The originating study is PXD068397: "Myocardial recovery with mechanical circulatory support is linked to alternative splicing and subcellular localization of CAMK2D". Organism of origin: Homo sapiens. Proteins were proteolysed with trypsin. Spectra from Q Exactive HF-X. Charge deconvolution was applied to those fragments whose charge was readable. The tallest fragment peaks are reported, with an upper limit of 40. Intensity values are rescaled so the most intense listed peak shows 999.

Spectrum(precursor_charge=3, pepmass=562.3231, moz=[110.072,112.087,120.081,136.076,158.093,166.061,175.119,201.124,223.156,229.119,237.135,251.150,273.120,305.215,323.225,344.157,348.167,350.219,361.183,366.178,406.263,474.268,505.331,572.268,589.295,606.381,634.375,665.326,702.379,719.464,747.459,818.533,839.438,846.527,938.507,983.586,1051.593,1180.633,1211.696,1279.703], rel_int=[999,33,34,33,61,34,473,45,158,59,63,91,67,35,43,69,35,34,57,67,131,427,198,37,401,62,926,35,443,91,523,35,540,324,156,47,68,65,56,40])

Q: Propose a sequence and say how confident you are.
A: [TMTpro]-TVEIVHIDIADR
Est. probability: 99%

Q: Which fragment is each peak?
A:
Imm-H	110.072
b3+	634.375
y7+	839.438
b4+	747.459
y1+	175.119
y6+	702.379
y4+	474.268
y5+	589.295
b5+	846.527
b2+	505.331
internal HI-CO	223.156
y8+	938.507
b1+	406.263
a4+	719.464
internal HI	251.150
y3-NH3+	344.157
y9+	1051.593
y2-NH3+	273.120
internal HID	366.178
y10+	1180.633
internal VH	237.135
a3+	606.381
y1-NH3+	158.093
internal VE	229.119
y3+	361.183
b8+	1211.696
b6+	983.586
internal VE-CO	201.124
y11+	1279.703
y5-NH3+	572.268
cleaved tag	305.215
a5+	818.533
internal IVH	350.219
Imm-R-NH3	112.087

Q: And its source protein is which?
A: Phosphatidylinositol transfer protein beta isoform (PITPNB, P48739), residues 135 to 146.

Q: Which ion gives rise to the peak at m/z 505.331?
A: m/z 505.331 = b2+; the first 2 residues (TV), charge 1+.